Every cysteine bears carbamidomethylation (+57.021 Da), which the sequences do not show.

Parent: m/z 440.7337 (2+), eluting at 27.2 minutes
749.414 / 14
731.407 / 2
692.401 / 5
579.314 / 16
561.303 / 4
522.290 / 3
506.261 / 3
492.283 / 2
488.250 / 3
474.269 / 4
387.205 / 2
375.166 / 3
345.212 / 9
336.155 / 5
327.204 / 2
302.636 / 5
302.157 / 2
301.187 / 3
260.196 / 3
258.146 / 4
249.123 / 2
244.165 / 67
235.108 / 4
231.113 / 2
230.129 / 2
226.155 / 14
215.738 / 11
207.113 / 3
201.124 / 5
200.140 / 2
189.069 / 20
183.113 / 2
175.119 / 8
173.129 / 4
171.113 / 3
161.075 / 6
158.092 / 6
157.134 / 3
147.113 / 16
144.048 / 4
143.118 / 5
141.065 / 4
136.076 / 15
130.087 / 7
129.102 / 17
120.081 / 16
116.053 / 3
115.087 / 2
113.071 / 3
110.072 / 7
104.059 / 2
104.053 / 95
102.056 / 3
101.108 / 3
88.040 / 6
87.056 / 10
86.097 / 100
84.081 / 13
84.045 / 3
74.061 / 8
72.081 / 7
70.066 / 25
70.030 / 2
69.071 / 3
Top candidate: MGISFTPK
Estimated confidence: 0.99
Mods: none | Explained intensity: 80% | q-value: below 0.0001 | Protein match: Filamin (EmuJ_000859700, A0A068YFL8) | Protein positions: 1618-1625 | Order taken from the database: none
Interpreted peaks:
749.414 / 14 "y7"
731.407 / 2 "y7-H2O"
692.401 / 5 "y6"
579.314 / 16 "y5"
561.303 / 4 "y5-H2O"
522.290 / 3 "?"
506.261 / 3 "?"
492.283 / 2 "y4"
488.250 / 3 "?"
474.269 / 4 "y4-H2O"
387.205 / 2 "?"
375.166 / 3 "?"
345.212 / 9 "y3"
336.155 / 5 "int(SFT)"
327.204 / 2 "y3-H2O"
302.636 / 5 "?"
302.157 / 2 "b3"
301.187 / 3 "?"
260.196 / 3 "?"
258.146 / 4 "int(GIS)"
249.123 / 2 "int(FT)"
244.165 / 67 "y2"
235.108 / 4 "int(SF)"
231.113 / 2 "int(FT-H2O)"
230.129 / 2 "?"
226.155 / 14 "y2-H2O"
215.738 / 11 "?"
207.113 / 3 "int(SF-CO)"
201.124 / 5 "int(IS)"
200.140 / 2 "?"
189.069 / 20 "b2"
183.113 / 2 "int(IS-H2O)"
175.119 / 8 "?"
173.129 / 4 "int(IS-CO)"
171.113 / 3 "int(GI)"
161.075 / 6 "a2"
158.092 / 6 "?"
157.134 / 3 "?"
147.113 / 16 "y1"
144.048 / 4 "?"
143.118 / 5 "int(GI-CO)"
141.065 / 4 "?"
136.076 / 15 "?"
130.087 / 7 "y1-NH3"
129.102 / 17 "y1-H2O"
120.081 / 16 "F immonium"
116.053 / 3 "?"
115.087 / 2 "?"
113.071 / 3 "?"
110.072 / 7 "?"
104.059 / 2 "?"
104.053 / 95 "M immonium"
102.056 / 3 "?"
101.108 / 3 "K immonium"
88.040 / 6 "?"
87.056 / 10 "?"
86.097 / 100 "L/I immonium"
84.081 / 13 "K-NH3 immonium"
84.045 / 3 "?"
74.061 / 8 "T immonium"
72.081 / 7 "?"
70.066 / 25 "P immonium"
70.030 / 2 "?"
69.071 / 3 "?"

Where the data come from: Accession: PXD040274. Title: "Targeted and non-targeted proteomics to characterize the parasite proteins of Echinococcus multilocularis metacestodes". Sample organism: Echinococcus multilocularis. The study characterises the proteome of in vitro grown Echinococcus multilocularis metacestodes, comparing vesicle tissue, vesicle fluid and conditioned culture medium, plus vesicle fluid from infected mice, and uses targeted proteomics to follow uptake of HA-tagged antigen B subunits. Sample details: material: metacestode vesicle tissue; method: nanoLC C18, Q Exactive, data-dependent label-free. The digesting enzyme was trypsin. The method of fragmentation was HCD.